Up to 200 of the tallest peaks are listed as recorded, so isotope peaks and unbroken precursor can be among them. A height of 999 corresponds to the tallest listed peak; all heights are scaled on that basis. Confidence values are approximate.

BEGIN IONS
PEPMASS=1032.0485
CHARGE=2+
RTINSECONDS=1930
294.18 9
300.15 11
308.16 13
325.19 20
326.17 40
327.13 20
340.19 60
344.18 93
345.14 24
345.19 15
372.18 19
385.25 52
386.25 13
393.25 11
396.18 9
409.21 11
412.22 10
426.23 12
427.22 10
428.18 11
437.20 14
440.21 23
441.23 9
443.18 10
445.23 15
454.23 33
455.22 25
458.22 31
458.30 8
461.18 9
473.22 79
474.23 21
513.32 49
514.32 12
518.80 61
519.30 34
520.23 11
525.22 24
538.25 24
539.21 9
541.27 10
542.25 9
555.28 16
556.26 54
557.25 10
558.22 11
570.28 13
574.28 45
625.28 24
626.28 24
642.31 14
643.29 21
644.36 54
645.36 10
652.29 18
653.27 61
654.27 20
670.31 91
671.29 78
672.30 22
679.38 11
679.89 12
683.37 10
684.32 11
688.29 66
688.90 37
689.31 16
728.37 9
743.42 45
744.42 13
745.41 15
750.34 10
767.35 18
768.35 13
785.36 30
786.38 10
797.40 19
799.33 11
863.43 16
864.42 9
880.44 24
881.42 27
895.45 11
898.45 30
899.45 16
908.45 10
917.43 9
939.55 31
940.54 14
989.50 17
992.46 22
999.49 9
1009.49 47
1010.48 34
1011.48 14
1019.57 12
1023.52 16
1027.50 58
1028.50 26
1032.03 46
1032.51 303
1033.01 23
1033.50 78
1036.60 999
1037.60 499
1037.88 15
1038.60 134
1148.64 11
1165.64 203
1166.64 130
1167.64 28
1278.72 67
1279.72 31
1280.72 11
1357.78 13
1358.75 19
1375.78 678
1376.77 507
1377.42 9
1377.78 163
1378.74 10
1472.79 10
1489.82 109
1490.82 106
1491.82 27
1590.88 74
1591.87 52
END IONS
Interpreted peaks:
y3	385.25
y5	513.32
y6	644.36
y7	743.42
y9	939.55
y10	1036.60
y10++	518.80
y11	1165.64
y12	1278.72
y13	1375.78
y14	1489.82
y14++	745.41
y15	1590.88
b3	344.18
b4	473.22
b5	574.28
b7	785.36
b8	898.45
b9	1027.50
y10-NH3	1019.57
y13-H2O	1357.78
y13-NH3	1358.75
y13-H2O++	679.38
y14-NH3	1472.79
b3-H2O	326.17
b4-H2O	455.22
b5-H2O	556.26
b6-H2O	670.31
b6-NH3	671.29
b7-H2O	767.35
b7-NH3	768.35
b8-H2O	880.44
b8-NH3	881.42
b9-H2O	1009.49
a4	445.23
a9	999.49
precursor-NH3++	1023.52
int PPV	294.18
int NPI	325.19
int ETN-H2O	327.13
int PIE	340.19
int ETN	345.14
int ELE	372.18
int PPVV	393.25
int TNPI	426.23
int NPIE	454.23
int LETN	458.22
b3 iso1	345.19
y3 iso1	386.25
b4 iso1	474.23
y5 iso1	514.32
y10++ iso1	519.30
y6 iso1	645.36
b6-NH3 iso1	672.30
y7 iso1	744.42
b8 iso1	899.45
y9 iso1	940.54
b9 iso1	1028.50
y10 iso1	1037.60
y10 iso2	1038.60
y11 iso1	1166.64
y11 iso2	1167.64
y13 iso1	1376.77
y13 iso2	1377.78
y14 iso1	1490.82
y14 iso2	1491.82
y15 iso1	1591.87
Rank 1: TELETNPIEPPVVMGAPLR
Certainty: secure, 99%
Lower-ranked matches: none found
PTMs: none
Chemical formula: C91H151N23O29S
Precursor error: +2.7 ppm
Matched intensity: 80%
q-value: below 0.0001
Protein: Glycosyl transferase, group 1 (MXAN_2992, Q1D822)
Location: 434-452
Stretches of unproven order: T1-L3, P11-V12, G15-A16, P17-R19

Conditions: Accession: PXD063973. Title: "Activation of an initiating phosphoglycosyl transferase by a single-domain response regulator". The sample was taken from Myxococcus xanthus DK 1622. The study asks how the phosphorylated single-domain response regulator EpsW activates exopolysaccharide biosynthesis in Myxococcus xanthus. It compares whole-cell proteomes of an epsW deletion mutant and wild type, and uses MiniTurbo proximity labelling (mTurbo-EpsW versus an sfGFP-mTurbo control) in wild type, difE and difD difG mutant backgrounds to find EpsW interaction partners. The proteins underwent trypsin digestion. Acquisition: HCD on Orbitrap Exploris 480.